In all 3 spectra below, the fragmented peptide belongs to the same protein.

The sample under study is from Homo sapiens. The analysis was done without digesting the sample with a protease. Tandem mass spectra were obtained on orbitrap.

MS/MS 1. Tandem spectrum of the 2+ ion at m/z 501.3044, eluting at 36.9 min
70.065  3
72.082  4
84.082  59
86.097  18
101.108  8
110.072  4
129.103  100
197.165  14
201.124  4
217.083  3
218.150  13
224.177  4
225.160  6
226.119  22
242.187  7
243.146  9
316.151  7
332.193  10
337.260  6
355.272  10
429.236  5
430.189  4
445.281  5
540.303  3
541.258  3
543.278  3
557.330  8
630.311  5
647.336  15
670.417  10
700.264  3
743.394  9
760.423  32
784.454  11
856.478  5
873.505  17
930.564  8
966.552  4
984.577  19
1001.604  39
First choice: KLISDINKA
Probability: 0.99
Labelled peaks: 84.082 imm. K-NH3 | 1001.604 parent+ | 760.423 y7+ | 86.097 imm. L/I | 873.505 y8+ | 647.336 y6+ | 218.150 y2+ | 784.454 b7+ | 670.417 b6+ | 332.193 y3+ | 355.272 b3+ | 743.394 y7-NH3+ | 101.108 a1+ | 557.330 b5+ | 316.151 int ISD | 242.187 b2+ | 337.260 b3-H2O+ | 225.160 b2-NH3+ | 429.236 int LISD | 630.311 y6-NH3+ | 445.281 y4+ | 856.478 y8-NH3+ | 201.124 y2-NH3+ | 224.177 b2-H2O+ | 543.278 y5-NH3+ | 540.303 b5-NH3+

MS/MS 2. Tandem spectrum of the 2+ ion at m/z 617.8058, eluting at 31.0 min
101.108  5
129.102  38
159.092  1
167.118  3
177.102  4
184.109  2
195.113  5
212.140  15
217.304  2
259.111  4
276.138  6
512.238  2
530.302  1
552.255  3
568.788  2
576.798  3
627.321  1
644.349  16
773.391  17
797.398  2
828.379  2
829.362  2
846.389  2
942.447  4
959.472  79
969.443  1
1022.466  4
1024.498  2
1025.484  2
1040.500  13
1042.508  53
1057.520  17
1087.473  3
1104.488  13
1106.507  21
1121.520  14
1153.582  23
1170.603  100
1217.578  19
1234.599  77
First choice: KM(+15.99)WENRQNL
Probability: 0.99
Labelled peaks: 959.472 y7+ | 1234.599 parent+ | 1042.508 y8-CH4SO+ | 1106.507 y8+ | 773.391 y6+ | 644.349 y5+ | 212.140 b2-CH4SO+ | 276.138 b2+ | 101.108 a1+ | 942.447 y7-NH3+ | 259.111 b2-NH3+ | 552.255 b8++ | 627.321 y5-NH3+ | 530.302 y4+ | 159.092 imm. W

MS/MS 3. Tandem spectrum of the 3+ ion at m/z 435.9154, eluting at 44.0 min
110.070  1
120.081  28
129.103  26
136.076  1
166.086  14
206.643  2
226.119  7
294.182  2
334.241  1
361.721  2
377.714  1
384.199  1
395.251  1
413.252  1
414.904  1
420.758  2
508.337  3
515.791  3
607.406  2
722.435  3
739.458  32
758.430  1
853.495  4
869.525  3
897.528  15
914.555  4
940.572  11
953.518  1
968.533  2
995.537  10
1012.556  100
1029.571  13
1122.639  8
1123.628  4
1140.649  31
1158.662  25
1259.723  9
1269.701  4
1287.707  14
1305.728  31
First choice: RVRLVDTGDKF
Probability: 0.99
Labelled peaks: 1012.556 b9+ | 739.458 b6+ | 1140.649 b10+ | 1305.728 parent+ | 120.081 imm. F | 897.528 b8+ | 166.086 y1+ | 995.537 b9-NH3+ | 1122.639 b10-H2O+ | 1123.628 b10-NH3+ | 508.337 b4-NH3+ | 722.435 b6-NH3+ | 420.758 b7++ | 294.182 y2+ | 361.721 b6-NH3++ | 607.406 b5-NH3+ | 206.643 b3++ | 395.251 b3-NH3+

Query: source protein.
Spectrin beta chain, non-erythrocytic 1 (SPTBN1, Q01082).